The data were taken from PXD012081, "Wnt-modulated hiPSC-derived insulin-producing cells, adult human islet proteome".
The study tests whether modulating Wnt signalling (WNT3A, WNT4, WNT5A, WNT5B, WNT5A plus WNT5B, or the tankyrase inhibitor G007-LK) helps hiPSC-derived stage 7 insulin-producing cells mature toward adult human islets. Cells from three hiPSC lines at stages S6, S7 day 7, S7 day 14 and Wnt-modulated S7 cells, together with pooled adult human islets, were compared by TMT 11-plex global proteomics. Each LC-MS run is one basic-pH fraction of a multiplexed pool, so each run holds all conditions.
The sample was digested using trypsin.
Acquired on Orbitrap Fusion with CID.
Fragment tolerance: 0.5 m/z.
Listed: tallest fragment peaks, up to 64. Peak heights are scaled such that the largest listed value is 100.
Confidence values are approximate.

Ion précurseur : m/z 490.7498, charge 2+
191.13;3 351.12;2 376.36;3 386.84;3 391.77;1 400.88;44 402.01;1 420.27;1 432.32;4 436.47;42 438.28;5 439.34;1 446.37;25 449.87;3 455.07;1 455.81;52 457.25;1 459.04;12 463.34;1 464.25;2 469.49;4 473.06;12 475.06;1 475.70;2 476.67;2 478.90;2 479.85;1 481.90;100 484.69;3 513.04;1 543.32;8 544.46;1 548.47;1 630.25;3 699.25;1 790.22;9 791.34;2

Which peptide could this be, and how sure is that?
1) [TMT6plex]-EALSC[Carbamidomethyl]TA (strong)

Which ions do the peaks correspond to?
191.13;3 [y2] 351.12;2 [y3] 376.36;3 [unassigned] 386.84;3 [unassigned] 391.77;1 [unassigned] 400.88;44 [unassigned] 402.01;1 [unassigned] 420.27;1 [unassigned] 432.32;4 [unassigned] 436.47;42 [unassigned] 438.28;5 [y4] 439.34;1 [y4+i] 446.37;25 [unassigned] 449.87;3 [unassigned] 455.07;1 [unassigned] 455.81;52 [unassigned] 457.25;1 [unassigned] 459.04;12 [unassigned] 463.34;1 [unassigned] 464.25;2 [unassigned] 469.49;4 [unassigned] 473.06;12 [unassigned] 475.06;1 [unassigned] 475.70;2 [unassigned] 476.67;2 [unassigned] 478.90;2 [unassigned] 479.85;1 [unassigned] 481.90;100 [precursor-H2O^2] 484.69;3 [unassigned] 513.04;1 [unassigned] 543.32;8 [b3] 544.46;1 [b3+i] 548.47;1 [unassigned] 630.25;3 [b4] 699.25;1 [unassigned] 790.22;9 [b5] 791.34;2 [b5+i]

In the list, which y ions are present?
y2, y3 and y4.